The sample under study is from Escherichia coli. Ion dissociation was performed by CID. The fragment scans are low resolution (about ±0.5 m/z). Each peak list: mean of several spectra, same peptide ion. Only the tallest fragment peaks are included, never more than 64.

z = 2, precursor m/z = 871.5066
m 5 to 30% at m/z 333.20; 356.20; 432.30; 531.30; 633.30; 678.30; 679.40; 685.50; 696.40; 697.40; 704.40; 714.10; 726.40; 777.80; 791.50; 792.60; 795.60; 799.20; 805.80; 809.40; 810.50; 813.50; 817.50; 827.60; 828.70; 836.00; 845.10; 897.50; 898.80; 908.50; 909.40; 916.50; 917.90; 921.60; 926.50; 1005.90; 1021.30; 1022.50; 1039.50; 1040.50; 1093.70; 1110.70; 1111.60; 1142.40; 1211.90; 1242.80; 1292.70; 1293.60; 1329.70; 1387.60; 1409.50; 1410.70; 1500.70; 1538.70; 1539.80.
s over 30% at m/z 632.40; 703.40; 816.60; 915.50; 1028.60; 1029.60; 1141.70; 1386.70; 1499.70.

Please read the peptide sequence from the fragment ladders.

Given a precursor m/z of 871.5066 and a charge of 2+, the neutral mass equals 1740.999 Da.

y-ion ladder, read starting at the C-terminus, from H2O plus a proton (19.018):
y(n) 333.20: +314.18 = possibly K/Q + W (order not shown)
y(n) 432.30: +99.10 = V
y(n) 531.30: +99.00 = V
y(n) 632.40: +101.10 = T
y(n) 703.40: +71.00 = A
y(n) 816.60: +113.20 = L/I
y(n) 915.50: +98.90 = V
y(n) 1028.60: +113.10 = L/I
y(n) 1141.70: +113.10 = L/I
y(n) 1242.80: +101.10 = T
y(n) 1329.70: +86.90 = S
y(n) 1386.70: +57.00 = G
y(n) 1499.70: +113.00 = L/I
The whole peptide (MH+) lies 242.31 above the last y ion, matching possibly E + L/I, or K/Q + N (order not shown)

b series (read from the N-terminus; start 1.007, a proton):
b(n) 356.20: +355.19 = a stretch of undetermined residues
b(n) 827.60: +471.40 = a stretch of undetermined residues
b(n) 926.50: +98.90 = V
b(n) 1039.50: +113.00 = L/I
b(n) 1110.70: +71.20 = A
b(n) 1538.70: +428.00 = a stretch of undetermined residues
Beyond the last b ion, up to the whole peptide (MH+, less water): 185.30 = possibly A + N, or G + K/Q (order not shown)

Joining the ladders at b 1538.70 and y 333.20: 128.89 = E

Partial sequence: <gap 242.31>LGSTLLVLATVVE<gap 185.30>. I and L are not distinguished.

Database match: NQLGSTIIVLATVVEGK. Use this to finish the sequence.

242.31 = NQ (calculated 242.102)
185.30 = GK (calculated 185.116)
The peptide's calculated mass is 1740.999 Da.

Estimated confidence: 99%
Explained peaks: 333.20: y3, 432.30: y4, 531.30: y5, 632.40: y6, 703.40: y7, 816.60: y8, 915.50: y9, 1028.60: y10, 1141.70: y11, 1242.80: y12, 1329.70: y13, 1386.70: y14, 1499.70: y15, 356.20: b3, 827.60: b8, 926.50: b9, 1039.50: b10, 1110.70: b11, 1538.70: b15, 897.50: y9-H2O, 696.40: b7-H2O, 809.40: b8-H2O, 810.50: b8-NH3, 908.50: b9-H2O, 1022.50: b10-NH3, 1093.70: b11-NH3, 1292.70: b13-H2O, 633.30: y6 isotope, 704.40: y7 isotope, 817.50: y8 isotope, 916.50: y9 isotope, 1029.60: y10 isotope, 1040.50: b10 isotope, 1111.60: b11 isotope, 1387.60: y14 isotope, 1500.70: y15 isotope, 1539.80: b15 isotope